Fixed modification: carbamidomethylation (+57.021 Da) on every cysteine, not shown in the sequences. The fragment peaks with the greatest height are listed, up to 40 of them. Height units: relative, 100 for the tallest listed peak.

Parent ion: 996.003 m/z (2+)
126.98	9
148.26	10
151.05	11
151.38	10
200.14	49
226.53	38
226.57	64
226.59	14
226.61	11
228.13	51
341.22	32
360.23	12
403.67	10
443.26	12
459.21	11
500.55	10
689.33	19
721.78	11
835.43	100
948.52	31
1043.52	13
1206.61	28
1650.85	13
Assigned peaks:
ion	m/z
y3	360.23
y7	835.43
y8	948.52
y10	1206.61
b2	228.13
b3	341.22
y4-18	443.26
a2	200.14
int. PYNTNV	689.33
Putative IDs:
#1 NLLTDEVEELPYNTNVK (prob. 0.90)
Mods: none | Calculated monoisotopic mass: 1989.9895 Da | Intensity explained: 59% | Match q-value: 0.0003 | Protein's organism: Fervidobacterium gondwanense

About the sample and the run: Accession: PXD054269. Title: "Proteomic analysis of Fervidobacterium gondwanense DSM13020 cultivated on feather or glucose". The sample derives from Fervidobacterium gondwanense DSM 13020. Recorded for this sample: strain: DSM 13020; genome: CP126501. Digestion protease: trypsin. The experiment used Orbitrap Exploris 480 as its mass spectrometer.